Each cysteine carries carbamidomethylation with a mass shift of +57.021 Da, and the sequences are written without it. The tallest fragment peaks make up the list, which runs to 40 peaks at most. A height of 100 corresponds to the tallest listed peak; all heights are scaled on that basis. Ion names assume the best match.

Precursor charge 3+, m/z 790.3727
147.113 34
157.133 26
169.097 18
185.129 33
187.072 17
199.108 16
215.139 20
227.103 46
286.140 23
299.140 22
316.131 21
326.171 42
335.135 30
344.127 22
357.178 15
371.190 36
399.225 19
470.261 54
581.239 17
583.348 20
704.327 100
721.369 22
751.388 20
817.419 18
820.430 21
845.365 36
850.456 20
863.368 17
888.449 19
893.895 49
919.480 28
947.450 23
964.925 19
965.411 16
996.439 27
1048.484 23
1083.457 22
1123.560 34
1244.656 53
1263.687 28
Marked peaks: 147.11 [y1] | 704.33 [y6] | 817.42 [y7] | 888.45 [y8] | 1048.48 [y9] | 845.37 [y15++] | 893.90 [y16++] | 185.13 [b2] | 399.23 [b4] | 470.26 [b5] | 583.35 [b6] | 157.13 [a2] | 286.14 [int. VDA] | 344.13 [int. PMD] | 581.24 [int. PPPCE]
Leading candidate: AIVDALPPPCESACALPMDVDK 90%
Modified residues: only the fixed ones
Formula: C101H165N25O34S3
Matched intensity: 44%
Bonds covered: 10 of 21
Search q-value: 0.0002
Source protein: inorganic diphosphatase (Ppa1, Q499R7)
Precursor neutral mass: 2368.096 Da
Residues whose order the peaks leave open: A1-I2, V3-D4, P8-A13, P17-D21

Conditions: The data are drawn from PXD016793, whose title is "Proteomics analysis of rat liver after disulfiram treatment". Organism of origin: Rattus norvegicus. Cleavage enzyme: trypsin. The instrument in this experiment was Q Exactive; ions were fragmented by HCD.